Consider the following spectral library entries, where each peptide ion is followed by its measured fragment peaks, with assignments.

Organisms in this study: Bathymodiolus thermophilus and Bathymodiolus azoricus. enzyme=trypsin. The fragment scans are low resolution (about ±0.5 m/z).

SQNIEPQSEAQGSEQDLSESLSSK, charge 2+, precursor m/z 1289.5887
1. 554.38, 5 b5-H2O
2. 555.29, 9 b5-NH3
3. 572.42, 12 b5
4. 650.43, 4 y6
5. 719.48, 4 y7-H2O
6. 734.42, 23
7. 735.51, 28
8. 737.53, 22 y7
9. 798.80, 6
10. 850.44, 10 y8
11. 851.65, 4
12. 947.72, 5
13. 965.53, 21 y9
14. 977.82, 7
15. 978.63, 4
16. 980.41, 4
17. 995.50, 23 b9-H2O
18. 996.55, 8
19. 997.40, 5
20. 1002.55, 14
21. 1004.17, 100 y19^2+
22. 1005.07, 20
23. 1008.56, 5
24. 1013.47, 7 b9
25. 1044.52, 5
26. 1050.75, 5
27. 1061.60, 4
28. 1067.55, 5 b10-NH3
29. 1068.81, 16 y20^2+
30. 1084.58, 9 b10
31. 1085.51, 7 b10 isotope
32. 1093.61, 15 y10
33. 1125.66, 9
34. 1136.55, 4
35. 1156.18, 7
36. 1157.50, 4
37. 1168.59, 6
38. 1172.31, 4
39. 1173.55, 18
40. 1174.68, 48
41. 1175.62, 16
42. 1177.47, 4
43. 1182.17, 19 y22^2+
44. 1194.62, 7 b11-H2O
45. 1195.69, 11 b11-NH3
46. 1196.68, 8 b11-NH3 isotope
47. 1212.60, 23 b11
48. 1213.68, 5 b11 isotope
49. 1222.62, 11 y11
50. 1223.60, 13
51. 1227.59, 4
52. 1249.89, 6
53. 1253.48, 5
54. 1255.77, 5
55. 1257.35, 9
56. 1262.78, 12
57. 1264.04, 7
58. 1269.68, 5 b12
59. 1271.75, 20
60. 1272.73, 36
61. 1273.78, 5
62. 1309.70, 9 y12
63. 1310.82, 4 y12 isotope
64. 1321.53, 4
65. 1349.69, 5 y13-NH3
66. 1366.65, 46 y13
67. 1367.63, 37 y13 isotope
68. 1368.71, 7
69. 1399.54, 5
70. 1435.58, 6
71. 1465.40, 5
72. 1469.77, 4
73. 1477.81, 18 y14-NH3
74. 1478.93, 7 y14-NH3 isotope
75. 1485.75, 10 b14
76. 1494.79, 10 y14
77. 1495.77, 9 y14 isotope
78. 1548.79, 4 y15-NH3
79. 1565.81, 40 y15
80. 1566.73, 27 y15 isotope
81. 1568.07, 7
82. 1613.78, 7 b15
83. 1694.89, 6 y16
84. 1695.97, 6 y16 isotope
85. 1696.94, 6
86. 1728.81, 6 b16
87. 1729.71, 8
88. 1763.85, 4 y17-H2O
89. 1782.01, 21 y17
90. 1782.83, 13 y17 isotope
91. 1841.98, 7 b17
92. 1842.93, 13
93. 1866.26, 4
94. 1893.94, 5
95. 1912.03, 9
96. 1928.94, 4 b18
97. 1929.92, 4 b18 isotope
98. 1988.86, 7
99. 1990.01, 5
100. 1990.80, 4
ID confidence: 99%

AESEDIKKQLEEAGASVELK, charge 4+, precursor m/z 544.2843
1. 173.10, 3 a2
2. 201.17, 8 b2
3. 233.28, 3
4. 260.30, 4
5. 262.26, 2
6. 288.28, 3
7. 343.43, 4
8. 371.44, 3
9. 380.42, 2
10. 387.64, 2
11. 388.78, 2
12. 389.39, 5
13. 409.31, 3
14. 414.48, 3
15. 424.24, 2
16. 427.52, 6
17. 428.51, 4
18. 442.95, 3
19. 444.19, 3
20. 446.33, 2
21. 461.68, 3
22. 462.55, 8
23. 467.66, 3
24. 470.37, 3
25. 485.42, 7
26. 486.61, 2
27. 488.23, 5
28. 491.39, 10 b13^3+
29. 498.40, 3
30. 499.38, 3
31. 510.62, 3
32. 514.08, 4
33. 516.48, 3
34. 518.51, 3
35. 521.50, 2
36. 522.35, 2
37. 524.64, 3
38. 525.39, 3
39. 526.48, 11
40. 527.33, 3
41. 528.08, 4
42. 529.03, 3
43. 531.37, 3
44. 532.18, 9 b5
45. 533.96, 9 b15^3+
46. 535.10, 29
47. 535.87, 10
48. 556.81, 4
49. 565.42, 4
50. 566.39, 3
51. 575.39, 11 y5
52. 576.48, 3 y5 isotope
53. 584.20, 3
54. 610.12, 3
55. 611.13, 6
56. 623.46, 2
57. 629.74, 2
58. 636.63, 6
59. 644.24, 3
60. 646.52, 5
61. 649.09, 2
62. 652.94, 25
63. 654.14, 3
64. 658.96, 100 y18^3+
65. 659.91, 3
66. 666.97, 5
67. 677.35, 3
68. 678.50, 3
69. 679.42, 4
70. 685.58, 3
71. 686.72, 3
72. 687.57, 4
73. 696.28, 5
74. 699.49, 3
75. 700.62, 5
76. 701.82, 16 y19^3+ or y13^2+
77. 702.76, 3
78. 703.56, 7
79. 704.57, 4
80. 705.54, 2
81. 707.52, 3
82. 715.63, 3
83. 723.63, 13
84. 724.47, 3
85. 736.51, 5
86. 737.55, 3
87. 758.94, 2
88. 759.72, 3
89. 765.12, 19 b14^2+
90. 774.46, 4 y8
91. 775.51, 3
92. 800.59, 10 b15^2+
93. 812.45, 4
94. 825.61, 4
95. 826.53, 5
96. 827.55, 4
97. 835.26, 6
98. 844.22, 4
99. 871.75, 4
100. 872.58, 2
ID confidence: 99%

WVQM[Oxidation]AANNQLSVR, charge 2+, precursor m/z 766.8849
1. 258.17, 6 a2
2. 286.36, 6
3. 361.29, 41 y3
4. 403.26, 10
5. 414.37, 14 b3
6. 474.37, 27 y4
7. 475.29, 10 y4 isotope
8. 490.26, 6
9. 516.16, 6
10. 541.42, 6
11. 561.31, 18 b4
12. 562.43, 8 b4 isotope
13. 577.90, 8
14. 583.32, 6
15. 586.31, 9
16. 587.35, 13
17. 602.46, 27 y5
18. 603.39, 7 y5 isotope
19. 604.39, 7
20. 606.61, 9
21. 615.30, 32 b5-NH3
22. 615.92, 43
23. 624.45, 100 y11^2+
24. 632.26, 25 b5
25. 633.41, 15
26. 634.56, 6
27. 640.54, 9
28. 643.28, 7
29. 650.34, 7
30. 651.57, 8
31. 657.74, 5
32. 674.38, 10
33. 678.39, 5
34. 685.50, 9
35. 686.37, 9
36. 687.34, 6
37. 690.28, 7
38. 695.30, 8
39. 697.61, 6
40. 699.16, 6
41. 703.38, 20 b6
42. 712.68, 6
43. 716.37, 25 y6
44. 717.51, 18
45. 723.48, 7
46. 726.60, 16
47. 727.67, 6
48. 734.85, 44
49. 735.53, 30
50. 736.56, 7
51. 744.08, 14
52. 745.08, 7
53. 748.47, 8
54. 749.59, 55
55. 750.41, 14
56. 751.41, 6
57. 754.50, 13
58. 755.43, 7
59. 757.64, 45 precursor-H2O^2+
60. 758.56, 65
61. 800.44, 8 b7-NH3
62. 817.34, 5 b7
63. 818.47, 6
64. 830.47, 54 y7
65. 831.41, 16 y7 isotope
66. 870.59, 6
67. 901.44, 64 y8
68. 902.33, 26 y8 isotope
69. 910.35, 6
70. 914.23, 13
71. 920.61, 8
72. 925.61, 6
73. 931.42, 9 b8
74. 972.43, 38 y9
75. 973.36, 20 y9 isotope
76. 995.27, 6
77. 996.47, 8
78. 1012.54, 8
79. 1016.45, 6
80. 1025.39, 12
81. 1042.52, 6 b9-NH3
82. 1043.50, 7
83. 1059.46, 11 b9
84. 1119.55, 34 y10
85. 1120.67, 11 y10 isotope
86. 1154.97, 6
87. 1155.65, 24
88. 1156.59, 8
89. 1172.58, 29 b10
90. 1173.56, 6 b10 isotope
91. 1230.60, 9 y11-NH3
92. 1242.59, 6 b11-NH3
93. 1247.64, 10 y11
94. 1259.39, 6
95. 1260.63, 8
96. 1340.79, 13
97. 1341.61, 14 b12-NH3
98. 1342.62, 7 b12-NH3 isotope
99. 1358.61, 18 b12
100. 1359.69, 7 b12 isotope
ID confidence: 99%

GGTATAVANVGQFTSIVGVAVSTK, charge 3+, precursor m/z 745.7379
1. 335.38, 20 y3
2. 434.43, 29 y4
3. 435.39, 5 y4 isotope
4. 441.13, 7
5. 459.28, 8 b6
6. 505.36, 19 y5
7. 531.39, 6 y11^2+
8. 540.37, 11 b7-H2O
9. 558.37, 13 b7
10. 559.28, 8
11. 604.49, 30 y6
12. 605.43, 8 y6 isotope
13. 611.01, 27
14. 629.47, 15 b8
15. 631.52, 5
16. 638.38, 5
17. 639.22, 7
18. 655.51, 4
19. 661.49, 92 y7
20. 662.59, 33 y7 isotope
21. 664.09, 25
22. 673.10, 16 b15-H2O^2+
23. 688.72, 11
24. 689.54, 13
25. 697.67, 7 y14^2+
26. 716.53, 5
27. 717.37, 15
28. 718.07, 14
29. 720.90, 15
30. 724.70, 10
31. 725.76, 6
32. 728.19, 24
33. 729.66, 78 b16-H2O^2+
34. 730.58, 8
35. 734.14, 100
36. 735.00, 9
37. 757.78, 6
38. 760.57, 56 y8
39. 761.64, 20 y8 isotope
40. 779.23, 17 b17-H2O^2+
41. 787.99, 49 b17^2+
42. 788.64, 51
43. 795.08, 8 y16-H2O^2+
44. 799.38, 5
45. 802.56, 5
46. 804.17, 19 y16^2+
47. 805.10, 8
48. 807.76, 11 b18-H2O^2+
49. 816.75, 37 b18^2+
50. 817.57, 8
51. 825.56, 5 b10-NH3
52. 830.89, 9
53. 832.60, 8
54. 839.47, 13 y17^2+
55. 840.23, 18
56. 842.58, 20 b10
57. 843.46, 10 b10 isotope
58. 844.13, 6
59. 856.97, 6
60. 866.25, 39 b19^2+
61. 867.12, 17
62. 871.04, 4
63. 871.90, 4
64. 873.68, 11 y9
65. 874.67, 5 y9 isotope
66. 879.94, 7
67. 880.65, 9
68. 888.96, 11 y18^2+
69. 889.70, 16
70. 892.50, 10
71. 893.25, 17
72. 900.56, 5
73. 901.77, 89 b20^2+
74. 902.61, 25
75. 915.65, 16 y19-H2O^2+
76. 916.62, 7
77. 925.01, 8
78. 951.28, 94 b21^2+
79. 952.16, 30
80. 960.53, 12 y10
81. 961.57, 9 y10 isotope
82. 966.24, 5
83. 975.41, 11 y20^2+
84. 985.83, 10 b22-H2O^2+
85. 989.61, 4
86. 994.88, 29 b22^2+
87. 995.66, 16
88. 1004.38, 4
89. 1005.55, 5
90. 1027.57, 5 b12
91. 1028.66, 5
92. 1036.36, 9 b23-H2O^2+
93. 1061.68, 7 y11
94. 1063.76, 5
95. 1076.67, 5
96. 1173.96, 5
97. 1174.65, 6 b13
98. 1343.86, 5
99. 1344.81, 14 b15-H2O
100. 1345.68, 5 b15-H2O isotope
ID confidence: 99%

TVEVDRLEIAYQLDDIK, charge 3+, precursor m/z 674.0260
1. 331.34, 3
2. 387.37, 3
3. 447.77, 4
4. 472.19, 3
5. 478.56, 4
6. 490.38, 8 y4
7. 504.28, 4
8. 507.49, 4
9. 514.31, 4
10. 519.45, 4
11. 523.44, 4
12. 541.24, 3
13. 544.94, 3
14. 547.26, 3
15. 550.61, 5
16. 555.83, 6
17. 559.90, 5
18. 560.94, 5
19. 563.79, 16 b10^2+
20. 564.54, 6
21. 567.33, 3
22. 577.59, 3
23. 578.63, 4
24. 591.34, 4
25. 594.52, 4
26. 597.00, 3
27. 603.46, 18 y5
28. 609.03, 3
29. 617.56, 3
30. 622.59, 10
31. 623.34, 5
32. 632.44, 5
33. 636.01, 3
34. 642.76, 3
35. 643.88, 3
36. 645.47, 9 b11^2+
37. 655.82, 9
38. 656.80, 4
39. 657.56, 6
40. 660.55, 5
41. 662.02, 9
42. 665.06, 12
43. 666.13, 8
44. 667.96, 6
45. 689.58, 6
46. 699.53, 10
47. 708.27, 4
48. 709.39, 6
49. 715.24, 6
50. 731.40, 8 y6
51. 732.44, 6
52. 736.53, 5
53. 737.83, 5
54. 744.67, 4
55. 757.42, 4
56. 758.94, 4
57. 766.20, 7
58. 771.41, 3
59. 779.04, 4
60. 781.40, 4
61. 787.53, 5
62. 789.56, 4
63. 794.41, 4
64. 799.82, 5
65. 805.66, 3
66. 813.91, 4
67. 819.49, 3
68. 822.85, 4
69. 823.75, 11 b14^2+
70. 824.48, 4
71. 827.46, 3
72. 830.51, 6
73. 835.72, 3
74. 842.67, 11
75. 843.36, 7
76. 844.44, 5
77. 846.23, 14 y14^2+
78. 847.15, 8
79. 881.09, 4
80. 894.56, 14 y7
81. 895.54, 6 y7 isotope
82. 896.61, 4
83. 902.06, 6
84. 910.72, 100 y15^2+
85. 911.69, 42
86. 918.84, 3
87. 919.87, 9
88. 937.49, 8
89. 939.23, 4
90. 942.24, 7
91. 943.42, 5
92. 947.67, 4
93. 960.53, 3
94. 965.55, 8 y8
95. 967.57, 5
96. 1055.58, 5 b9
97. 1056.73, 4
98. 1126.74, 4 b10
99. 1171.44, 4
100. 1176.60, 3
ID confidence: 99%

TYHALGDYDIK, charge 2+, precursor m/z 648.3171
1. 209.27, 2
2. 237.25, 3 a2
3. 242.33, 2 y2-H2O
4. 260.31, 14 y2
5. 261.26, 2
6. 304.33, 1
7. 340.23, 2
8. 375.41, 1
9. 384.35, 5 b3-H2O
10. 398.32, 2
11. 400.29, 4
12. 401.31, 2
13. 402.27, 17 b3
14. 403.38, 4 b3 isotope
15. 445.35, 1
16. 473.26, 13 b4
17. 474.30, 2 b4 isotope
18. 493.76, 1
19. 494.38, 3
20. 507.41, 2
21. 516.45, 100 y9^2+
22. 517.30, 7
23. 518.95, 1
24. 527.12, 1
25. 532.39, 1
26. 538.39, 18 y4
27. 539.43, 4 y4 isotope
28. 547.84, 1
29. 554.37, 1
30. 558.27, 3
31. 561.50, 2
32. 566.22, 1
33. 568.43, 2 b5-H2O
34. 575.57, 1
35. 581.52, 1
36. 586.25, 16 b5
37. 587.22, 4 b5 isotope
38. 589.40, 1
39. 593.96, 5
40. 595.05, 2
41. 597.73, 1
42. 598.54, 1
43. 600.34, 1
44. 602.88, 3
45. 603.49, 3
46. 605.40, 2
47. 608.74, 5
48. 609.47, 6
49. 614.35, 1
50. 617.31, 3
51. 619.21, 3
52. 620.28, 2
53. 621.61, 6
54. 622.40, 8
55. 625.48, 4 b6-H2O
56. 626.74, 10
57. 630.73, 7
58. 635.79, 3
59. 638.45, 3
60. 639.58, 11 precursor-H2O^2+
61. 640.48, 3
62. 654.51, 1
63. 710.42, 25 y6
64. 711.36, 11 y6 isotope
65. 712.48, 1
66. 727.78, 1
67. 728.54, 2
68. 731.20, 1
69. 758.49, 14 b7
70. 759.40, 5 b7 isotope
71. 763.53, 10
72. 764.60, 2
73. 772.46, 10
74. 773.33, 3
75. 792.50, 1
76. 820.17, 2
77. 823.49, 37 y7
78. 824.52, 7 y7 isotope
79. 838.49, 2
80. 848.44, 2
81. 856.32, 1
82. 857.28, 1
83. 865.91, 2
84. 880.59, 1
85. 885.62, 3
86. 894.52, 37 y8
87. 895.58, 15 y8 isotope
88. 896.68, 4
89. 921.47, 5 b8
90. 922.42, 3 b8 isotope
91. 939.39, 1
92. 1019.47, 1
93. 1031.60, 10 y9
94. 1032.61, 5 y9 isotope
95. 1033.53, 1
96. 1036.48, 32 b9
97. 1037.50, 20 b9 isotope
98. 1038.44, 2
99. 1149.52, 7 b10
100. 1150.56, 4 b10 isotope
ID confidence: 99%